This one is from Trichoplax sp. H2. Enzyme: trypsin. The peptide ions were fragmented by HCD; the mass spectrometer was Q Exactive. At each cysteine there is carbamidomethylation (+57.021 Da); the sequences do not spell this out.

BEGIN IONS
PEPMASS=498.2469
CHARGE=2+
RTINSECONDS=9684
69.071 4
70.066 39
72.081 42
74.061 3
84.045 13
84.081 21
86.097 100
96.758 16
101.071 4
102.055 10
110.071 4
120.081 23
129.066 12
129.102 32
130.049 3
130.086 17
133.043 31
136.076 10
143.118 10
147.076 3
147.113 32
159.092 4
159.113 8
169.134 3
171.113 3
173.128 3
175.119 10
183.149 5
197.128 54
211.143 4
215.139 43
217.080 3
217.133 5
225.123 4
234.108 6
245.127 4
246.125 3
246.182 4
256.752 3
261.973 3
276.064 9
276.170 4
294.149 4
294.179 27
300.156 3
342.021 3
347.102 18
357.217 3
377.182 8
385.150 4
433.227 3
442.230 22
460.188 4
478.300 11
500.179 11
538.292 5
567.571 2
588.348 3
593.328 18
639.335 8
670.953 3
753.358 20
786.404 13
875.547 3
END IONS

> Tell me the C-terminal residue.
Lysine (K).

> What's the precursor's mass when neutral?
The m/z less the proton mass (1.00728), all multiplied by 2, is 994.479 Da.

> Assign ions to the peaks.
147.113 = y1+ +K, 294.179 = y2+ +F, 478.300 = y4+ +AI, 593.328 = y5+ +D, 753.358 = y6+ +C, 377.182 = y6++, 129.102 = y1-H2O+, 130.086 = y1-NH3+, 276.170 = y2-H2O+, 225.123 = b2-H2O+, 385.150 = b3-H2O+, 500.179 = b4-H2O+, 102.055 = a1+, 215.139 = a2+, 276.064 = int(CD), 300.156 = int(DAI), 347.102 = int(CDA), 84.045 = E-H2O immonium, 84.081 = K-NH3 immonium, 86.097 = L/I immonium, 120.081 = F immonium, 133.043 = C(cam) immonium

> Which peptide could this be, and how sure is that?
1. EICDAIFK (confidence 0.99)

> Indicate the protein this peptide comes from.
Aldehyde dehydrogenase (TRIADDRAFT_59449, B3S5R6, Trichoplax adhaerens), residues 75 to 82.

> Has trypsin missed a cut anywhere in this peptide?
None were missed.